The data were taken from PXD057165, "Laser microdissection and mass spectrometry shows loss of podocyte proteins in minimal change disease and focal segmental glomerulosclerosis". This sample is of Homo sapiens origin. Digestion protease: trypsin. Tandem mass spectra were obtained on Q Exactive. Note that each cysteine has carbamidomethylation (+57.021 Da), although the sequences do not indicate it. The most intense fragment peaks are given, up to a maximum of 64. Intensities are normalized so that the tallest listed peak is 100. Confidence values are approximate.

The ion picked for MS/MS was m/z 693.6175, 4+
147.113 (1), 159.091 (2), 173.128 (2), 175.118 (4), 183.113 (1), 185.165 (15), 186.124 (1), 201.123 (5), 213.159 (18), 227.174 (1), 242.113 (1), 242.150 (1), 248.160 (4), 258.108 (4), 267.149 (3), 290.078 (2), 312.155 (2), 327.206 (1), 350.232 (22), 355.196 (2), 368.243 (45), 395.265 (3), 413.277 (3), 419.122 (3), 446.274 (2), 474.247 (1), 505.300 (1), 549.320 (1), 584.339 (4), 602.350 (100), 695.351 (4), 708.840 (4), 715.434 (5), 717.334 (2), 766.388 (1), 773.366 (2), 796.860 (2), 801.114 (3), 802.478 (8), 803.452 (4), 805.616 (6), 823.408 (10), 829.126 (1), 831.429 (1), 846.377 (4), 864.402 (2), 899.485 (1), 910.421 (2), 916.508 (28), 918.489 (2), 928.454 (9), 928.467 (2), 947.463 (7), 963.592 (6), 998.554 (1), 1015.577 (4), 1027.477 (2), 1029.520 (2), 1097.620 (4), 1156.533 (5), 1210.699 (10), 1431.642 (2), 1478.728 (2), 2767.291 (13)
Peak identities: 147.113 (y1 +K); 248.160 (y2 +T); 505.300 (y5 +GSI); 602.350 (y6 +P); 715.434 (y7 +L); 916.508 (y9 +NS); 1015.577 (y10 +V); 213.159 (b2 +VL); 413.277 (b4 +IS); 1097.620 (b10); 549.320 (b10++); 1210.699 (b11 +I); 928.467 (b16++); 584.339 (y6-H2O); 899.485 (y9-NH3); 998.554 (y10-NH3); 395.265 (b4-H2O); 185.165 (a2); 173.128 (internal-IS-CO); 183.113 (internal-IS-H2O); 201.123 (internal-IS); 227.174 (internal-LI); 242.113 (internal-PGS); 242.150 (internal-LQ); 258.108 (internal-QE); 290.078 (internal-CE); 355.196 (internal-SLPG); 419.122 (internal-CEE)
Rank 1: VLISLQEAKDICEEQVNSLPGSITK 0.99
Modified residues: only the fixed ones
Monoisotopic mass: 2770.4423 Da
Error: -0.5 ppm
Intensity explained: 55%
Backbone bonds with an ion: 11 of 24
Source protein: Complement C3 (C3, P01024)
Residues: 1147-1171
Protein's organism: Homo sapiens
Measured neutral mass: 2770.441 Da
Order taken from the database: V1-L2, I3-S4, L5-D10, C12-Q15, N17-S18, G21-I23